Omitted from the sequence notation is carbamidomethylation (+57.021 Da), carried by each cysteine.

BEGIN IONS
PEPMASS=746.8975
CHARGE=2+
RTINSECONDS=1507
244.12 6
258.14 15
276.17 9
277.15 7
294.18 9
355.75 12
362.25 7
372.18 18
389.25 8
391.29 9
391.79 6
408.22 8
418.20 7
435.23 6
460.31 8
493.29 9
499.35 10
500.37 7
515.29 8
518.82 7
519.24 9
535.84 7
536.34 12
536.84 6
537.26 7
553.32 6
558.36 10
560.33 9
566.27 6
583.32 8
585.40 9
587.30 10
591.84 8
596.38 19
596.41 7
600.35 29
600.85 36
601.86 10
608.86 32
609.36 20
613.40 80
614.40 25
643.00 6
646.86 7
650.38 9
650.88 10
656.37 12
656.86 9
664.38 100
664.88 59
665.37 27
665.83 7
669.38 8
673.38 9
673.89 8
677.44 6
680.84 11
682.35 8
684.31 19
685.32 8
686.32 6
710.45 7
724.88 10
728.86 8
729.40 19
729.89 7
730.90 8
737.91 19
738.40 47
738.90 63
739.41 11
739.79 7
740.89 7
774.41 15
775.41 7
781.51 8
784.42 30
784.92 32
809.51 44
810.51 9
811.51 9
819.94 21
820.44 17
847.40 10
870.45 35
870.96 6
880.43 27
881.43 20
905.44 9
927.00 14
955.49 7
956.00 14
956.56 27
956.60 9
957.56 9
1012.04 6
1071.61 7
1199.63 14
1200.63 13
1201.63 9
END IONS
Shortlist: {"RKTLNPVFNEQF": 0.99}
Elemental formula: C68H105N19O19; Bonds covered: 7 of 11; Protein's organism: Homo sapiens; Specificity: one end was not made by the enzyme; Order not fixed by the main ion series: R1-L4, N9-E10
Labelled peaks:
276.17  y2-H2O
294.18  y2
499.35  b4
519.24  y4-H2O
537.26  y4
585.40  a5
596.38  b5-NH3
613.40  b5
614.40  b5 iso1
664.38  b11^2
684.31  y5
685.32  y5 iso1
710.45  b6
737.91  p-H2O^2
781.51  a7
809.51  b7
810.51  b7 iso1
880.43  y7
956.56  b8
1199.63  b10
1200.63  b10 iso1

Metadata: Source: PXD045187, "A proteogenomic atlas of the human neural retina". Sample from Homo sapiens. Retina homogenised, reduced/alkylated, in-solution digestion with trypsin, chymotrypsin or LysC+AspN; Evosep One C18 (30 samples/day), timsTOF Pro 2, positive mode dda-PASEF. Experimental condition: material: neural retina; clinical group: healthy (no visual impairment). Enzyme: chymotrypsin. For these measurements the instrument was timsTOF Pro 2. Expect fragment mass errors of up to 0.5 m/z.